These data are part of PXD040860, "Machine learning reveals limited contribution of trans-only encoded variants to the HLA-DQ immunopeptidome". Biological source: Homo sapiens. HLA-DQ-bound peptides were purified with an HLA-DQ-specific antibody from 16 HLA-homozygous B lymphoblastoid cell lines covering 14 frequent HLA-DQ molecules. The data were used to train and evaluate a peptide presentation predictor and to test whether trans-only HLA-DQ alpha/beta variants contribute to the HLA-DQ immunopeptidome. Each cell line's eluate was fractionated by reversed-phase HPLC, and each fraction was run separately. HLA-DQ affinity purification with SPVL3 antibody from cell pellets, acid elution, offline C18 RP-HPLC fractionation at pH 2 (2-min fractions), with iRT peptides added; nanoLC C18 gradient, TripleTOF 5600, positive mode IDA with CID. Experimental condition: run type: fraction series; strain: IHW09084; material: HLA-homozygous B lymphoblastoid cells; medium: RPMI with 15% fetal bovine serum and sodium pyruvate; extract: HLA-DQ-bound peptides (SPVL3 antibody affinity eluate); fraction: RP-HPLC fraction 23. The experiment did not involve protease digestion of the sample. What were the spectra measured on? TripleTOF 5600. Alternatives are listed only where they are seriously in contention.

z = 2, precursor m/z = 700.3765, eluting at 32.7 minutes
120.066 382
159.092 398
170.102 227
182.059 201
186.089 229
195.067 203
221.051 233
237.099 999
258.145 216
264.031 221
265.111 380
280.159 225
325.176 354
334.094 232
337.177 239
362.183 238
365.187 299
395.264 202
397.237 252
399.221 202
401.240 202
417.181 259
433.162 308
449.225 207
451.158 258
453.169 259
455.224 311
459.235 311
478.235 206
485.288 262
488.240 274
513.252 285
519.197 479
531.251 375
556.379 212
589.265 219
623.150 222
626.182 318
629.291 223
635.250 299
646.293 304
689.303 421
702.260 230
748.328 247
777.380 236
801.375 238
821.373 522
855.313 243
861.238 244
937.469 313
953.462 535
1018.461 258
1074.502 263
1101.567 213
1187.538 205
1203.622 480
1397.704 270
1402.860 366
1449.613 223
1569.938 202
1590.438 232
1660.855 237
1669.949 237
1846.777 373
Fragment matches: none
Interpretation: unknown
Measured neutral mass: 1398.738 Da